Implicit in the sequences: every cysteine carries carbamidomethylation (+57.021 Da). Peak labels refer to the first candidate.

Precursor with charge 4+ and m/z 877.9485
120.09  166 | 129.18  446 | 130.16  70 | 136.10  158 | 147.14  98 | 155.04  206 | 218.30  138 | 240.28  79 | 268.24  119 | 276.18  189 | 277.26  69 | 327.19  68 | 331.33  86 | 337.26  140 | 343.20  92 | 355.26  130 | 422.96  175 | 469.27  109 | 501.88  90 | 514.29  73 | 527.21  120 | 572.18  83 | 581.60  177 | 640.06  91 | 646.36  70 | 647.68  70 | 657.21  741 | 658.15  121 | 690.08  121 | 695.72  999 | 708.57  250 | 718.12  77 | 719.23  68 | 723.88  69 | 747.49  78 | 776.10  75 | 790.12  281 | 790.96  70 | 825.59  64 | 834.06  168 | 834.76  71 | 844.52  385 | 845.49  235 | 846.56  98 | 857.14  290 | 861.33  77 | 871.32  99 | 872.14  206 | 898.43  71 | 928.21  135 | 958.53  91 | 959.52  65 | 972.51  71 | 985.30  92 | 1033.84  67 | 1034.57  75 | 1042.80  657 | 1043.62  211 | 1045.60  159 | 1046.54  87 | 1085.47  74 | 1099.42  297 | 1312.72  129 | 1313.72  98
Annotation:
120.09: immonium F
129.18: y1-18
136.10: immonium Y
147.14: y1
218.30: y2
331.33: y3
422.96: y8^2
640.06: b11^2
646.36: y6
657.21: b16^3 or y13^2
695.72: b17^3
708.57: b12^2
747.49: y7
790.12: b13^2
844.52: y8
845.49: y8 13C
871.32: b14^2
928.21: b15^2
958.53: y9
959.52: y9 13C
985.30: b16^2
1042.80: b17^2
1045.60: y10
1046.54: y10 13C
1099.42: b18^2
1312.72: y13
1313.72: y13 13C
Hits: {"AAFKPTYDRLDHYYLNDIPGLSNPTSEVLAK": 0.99}
Mods: none | Elemental formula: C160H242N40O49 | Theoretical neutral mass: 3507.7674 Da | Explained intensity: 61% | Bond coverage: 16 of 30 | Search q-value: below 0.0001 | Precursor neutral mass: 3507.765 Da

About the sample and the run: The sample under study is from Salmonella phage SPN3US. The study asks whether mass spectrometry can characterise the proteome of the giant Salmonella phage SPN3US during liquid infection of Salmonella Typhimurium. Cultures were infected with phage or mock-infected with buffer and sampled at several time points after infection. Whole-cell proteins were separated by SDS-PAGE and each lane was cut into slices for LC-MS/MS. Sample details: material: cells; medium: M9CA medium with glucose. Cleaved with trypsin. The instrument used was Orbitrap Fusion Lumos. The fragment scans are low resolution (about ±0.5 m/z).